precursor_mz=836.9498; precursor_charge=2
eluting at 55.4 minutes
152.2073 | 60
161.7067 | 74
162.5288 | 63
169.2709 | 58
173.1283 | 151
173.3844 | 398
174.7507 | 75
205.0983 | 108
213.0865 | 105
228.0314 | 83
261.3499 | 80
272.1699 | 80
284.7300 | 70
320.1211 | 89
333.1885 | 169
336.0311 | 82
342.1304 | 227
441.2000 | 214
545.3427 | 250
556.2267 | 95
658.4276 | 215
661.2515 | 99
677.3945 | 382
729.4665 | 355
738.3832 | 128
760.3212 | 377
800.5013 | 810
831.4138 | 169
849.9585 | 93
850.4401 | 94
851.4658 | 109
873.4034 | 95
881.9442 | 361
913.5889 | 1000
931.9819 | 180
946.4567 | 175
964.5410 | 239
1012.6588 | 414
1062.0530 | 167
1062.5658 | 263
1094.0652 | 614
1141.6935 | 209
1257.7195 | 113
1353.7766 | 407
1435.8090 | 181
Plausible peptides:
- GFDPDEVIAAIVLGTR: confident, 99%
Molecular formula: C75H121N19O24
Mass error: +1.1 ppm
Share of listed intensity explained: 56%
Bond coverage: 10 of 15
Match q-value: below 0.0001
Protein: Glutamine-dependent NAD(+) synthetase (nadE, A0A0D8FV23)
Protein's organism: Ferrimicrobium acidiphilum
Neutral mass: 1671.885 Da
Peak assignments: y9 (913.5889), y8 (800.5013), y10 (1012.6588), y13 (1353.7766), y13(2+) (677.3945), b7 (760.3212), y7 (729.4665), y5 (545.3427), PDE internal (342.1304), y6 (658.4276), PDEV internal (441.2000), y11 (1141.6935), y3 (333.1885), b2 (205.0983), DP internal (213.0865), b6 (661.2515), b8 (873.4034), b3 (320.1211)

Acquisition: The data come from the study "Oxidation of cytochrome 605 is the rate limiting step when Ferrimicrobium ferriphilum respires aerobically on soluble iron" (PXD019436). Material from Ferrimicrobium acidiphilum DSM 19497 was analysed. Experimental condition: strain: DSM 19497; material: cells. Proteolysis: trypsin. The mass spectrometer used was Orbitrap Fusion, with HCD as the fragmentation method.